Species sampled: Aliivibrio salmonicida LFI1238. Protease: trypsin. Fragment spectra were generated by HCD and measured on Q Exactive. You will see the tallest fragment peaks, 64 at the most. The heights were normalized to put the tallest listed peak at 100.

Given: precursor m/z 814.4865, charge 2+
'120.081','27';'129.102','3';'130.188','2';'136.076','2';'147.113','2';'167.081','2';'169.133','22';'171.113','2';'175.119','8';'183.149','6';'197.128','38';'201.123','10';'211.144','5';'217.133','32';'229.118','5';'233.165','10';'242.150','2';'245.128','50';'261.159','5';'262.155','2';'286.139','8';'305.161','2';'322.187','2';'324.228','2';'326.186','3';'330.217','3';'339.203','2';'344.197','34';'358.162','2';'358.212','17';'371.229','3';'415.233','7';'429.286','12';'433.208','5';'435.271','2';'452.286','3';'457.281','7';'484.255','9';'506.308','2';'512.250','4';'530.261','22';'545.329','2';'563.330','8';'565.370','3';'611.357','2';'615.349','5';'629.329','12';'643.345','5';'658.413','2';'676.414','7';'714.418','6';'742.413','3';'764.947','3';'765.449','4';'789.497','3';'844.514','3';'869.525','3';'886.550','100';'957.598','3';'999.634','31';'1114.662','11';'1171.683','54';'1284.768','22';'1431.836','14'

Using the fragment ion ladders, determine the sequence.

From precursor m/z 814.4865 and charge 2+, the neutral mass comes to 1626.958 Da.

y fragments, read from the C-terminus, starting with one water and one proton (19.018):
y1 175.119: +156.101 = R
y2 322.187: +147.068 = F
y3 435.271: +113.084 = L/I
y4 506.308: +71.037 = A
y5 563.330: +57.022 = G
y6 676.414: +113.084 = L/I
y7 789.497: +113.083 = L/I
y8 886.550: +97.053 = P
y9 999.634: +113.084 = L/I
y10 1114.662: +115.028 = D
y11 1171.683: +57.021 = G
y12 1284.768: +113.085 = L/I
y13 1431.836: +147.068 = F
From the last y ion to the whole peptide (MH+): 196.13 = a gap (could be P + V, in either order)

Take a proton (1.007) as the start and read the b series from the N-terminus:
b2 197.128: +196.121 = a gap (could be P + V, in either order)
b3 344.197: +147.069 = F
b4 457.281: +113.084 = L/I
b6 629.329: +172.048 = a gap (could be D + G, in either order)
b7 742.413: +113.084 = L/I

What the steps support is <196.121>FLGDLPLLGALFR; they leave the rest open. Mass does not tell L from I, so L stands for either.

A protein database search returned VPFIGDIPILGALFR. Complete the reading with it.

196.121 = VP (calculated 196.121)
Its calculated mass is 1626.950 Da, and the precursor gives 1626.958.

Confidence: confident
Marked peaks: y1 at 175.119 | y2 at 322.187 | y3 at 435.271 | y4 at 506.308 | y5 at 563.330 | y6 at 676.414 | y7 at 789.497 | y8 at 886.550 | y9 at 999.634 | y10 at 1114.662 | y11 at 1171.683 | y12 at 1284.768 | y13 at 1431.836 | y14++ at 764.947 | b2 at 197.128 | b3 at 344.197 | b4 at 457.281 | b6 at 629.329 | b7 at 742.413 | y2-NH3 at 305.161 | y8-NH3 at 869.525 | b3-H2O at 326.186 | a2 at 169.133 | a4 at 429.286 | a7 at 714.418 | int IG at 171.113 | int IP-CO at 183.149 | int DI-CO at 201.123 | int IP at 211.144 | int PF-CO at 217.133 | int DI at 229.118 | int FI-CO at 233.165 | int LGA at 242.150 | int PF at 245.128 | int FI at 261.159 | int IGD at 286.139 | int IPI at 324.228 | int PFI at 358.212 | int PFIG at 415.233 | int FIGD at 433.208 | int PILGA at 452.286 | int PFIGD at 530.261 | int PILGAL at 565.370 | int PFIGDI at 643.345 | immonium F at 120.081 | y14++ iso1 at 765.449